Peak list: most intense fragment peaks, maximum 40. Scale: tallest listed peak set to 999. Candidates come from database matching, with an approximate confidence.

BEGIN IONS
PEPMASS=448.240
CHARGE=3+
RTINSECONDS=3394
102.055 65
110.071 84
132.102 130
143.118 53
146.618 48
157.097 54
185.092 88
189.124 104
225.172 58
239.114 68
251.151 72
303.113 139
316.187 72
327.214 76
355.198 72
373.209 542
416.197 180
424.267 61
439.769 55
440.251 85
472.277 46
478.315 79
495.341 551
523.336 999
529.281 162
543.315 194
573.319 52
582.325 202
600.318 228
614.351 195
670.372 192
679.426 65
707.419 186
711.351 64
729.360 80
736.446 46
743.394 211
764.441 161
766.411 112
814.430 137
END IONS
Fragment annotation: 102.055 (Imm-E) | 110.071 (Imm-H) | 239.114 (y2-CH4SO) | 303.113 (y2) | 416.197 (y3) | 472.277 (b4) | 529.281 (y4) | 543.315 (b5) | 600.318 (y5) | 614.351 (b6) | 711.351 (y6-H2O) | 729.360 (y6) | 743.394 (b7) | 814.430 (b8)
Leading candidate: KTIEAAEALLHM(ox)
ID confidence: high
Also possible: none
Mods: oxidation on M12; Elemental formula: C58H99N15O19S; Bonds covered: 7 of 11; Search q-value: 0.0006; Protein: ETS-related transcription factor Elf-2 (ELF2, Q15723)
Probably co-isolated: RLGPVPSGL, 2+, precursor 448.27. Ions: 132.102 (y1) | 189.124 (y2) | 327.214 (b3) | 373.209 (y4) | 424.267 (b4) | 523.336 (b5) | 707.419 (b7) | 764.441 (b8)

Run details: Organism(s): Homo sapiens. The study characterises the HLA class I immunopeptidome of an Ewing sarcoma cell line expressing HLA-A*02:01 to find presented epitopes of the tumour-associated antigen LOXHD1. Cells were analysed before and after interferon gamma exposure, and the eluted peptides were fractionated into pools before LC-MS. Conditions of this sample: run type: fraction series; strain: SK-N-MC expressing HLA-A*02:01; material: cells; health: Ewing sarcoma; treatment: untreated; extract: HLA class I peptides (bb7.2 immunoprecipitation); fraction: 10. No protease was added before measurement. MS instrument: Orbitrap Fusion.